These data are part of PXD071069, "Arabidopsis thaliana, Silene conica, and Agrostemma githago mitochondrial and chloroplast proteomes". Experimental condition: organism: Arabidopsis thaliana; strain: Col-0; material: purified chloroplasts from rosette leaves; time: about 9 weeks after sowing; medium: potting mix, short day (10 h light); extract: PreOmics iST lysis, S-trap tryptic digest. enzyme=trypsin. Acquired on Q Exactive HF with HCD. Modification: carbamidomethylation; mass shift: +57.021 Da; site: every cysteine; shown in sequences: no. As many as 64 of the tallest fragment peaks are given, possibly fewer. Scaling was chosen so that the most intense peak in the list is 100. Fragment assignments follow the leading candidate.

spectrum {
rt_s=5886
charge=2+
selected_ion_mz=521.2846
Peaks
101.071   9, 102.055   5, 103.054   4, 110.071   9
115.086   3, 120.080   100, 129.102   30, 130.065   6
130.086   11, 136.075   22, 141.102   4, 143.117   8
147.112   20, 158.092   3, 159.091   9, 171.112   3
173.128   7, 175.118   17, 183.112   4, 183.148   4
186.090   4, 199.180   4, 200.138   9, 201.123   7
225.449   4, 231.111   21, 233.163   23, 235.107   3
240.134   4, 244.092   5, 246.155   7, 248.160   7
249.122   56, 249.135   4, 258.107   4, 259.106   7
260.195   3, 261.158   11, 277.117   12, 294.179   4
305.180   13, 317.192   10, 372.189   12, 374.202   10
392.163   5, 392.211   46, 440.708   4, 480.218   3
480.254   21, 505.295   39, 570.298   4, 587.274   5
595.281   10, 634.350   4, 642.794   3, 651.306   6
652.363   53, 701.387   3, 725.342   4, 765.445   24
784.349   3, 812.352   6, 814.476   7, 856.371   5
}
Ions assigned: y1 +K at 147.112 | y2 +T at 248.160 | y3 +G at 305.180 | y4 +S at 392.211 | y5 +I at 505.295 | y6 +F at 652.363 | y7 +L at 765.445 | b2 +EF at 277.117 | y1-H2O at 129.102 | y1-NH3 at 130.086 | y4-H2O at 374.202 | y6-H2O at 634.350 | b2-H2O at 259.106 | b3-H2O at 372.189 | a1 at 102.055 | a2 at 249.122 | int(IS-CO) at 173.128 | int(IS-H2O) at 183.112 | int(IS) at 201.123 | int(FL-CO) at 233.163 | int(FL) at 261.158 | imm(F) at 120.080
Possible sequences:
1. EFLFISGTK (very high, 99%)
PTMs: none
Molecular formula: C50H76N10O14
Calculated monoisotopic mass: 1040.5542 Da
Precursor error: +0.4 ppm
Matched intensity: 64%
Precursor neutral mass: 1040.555 Da
Order not shown by the fragments: E1-F2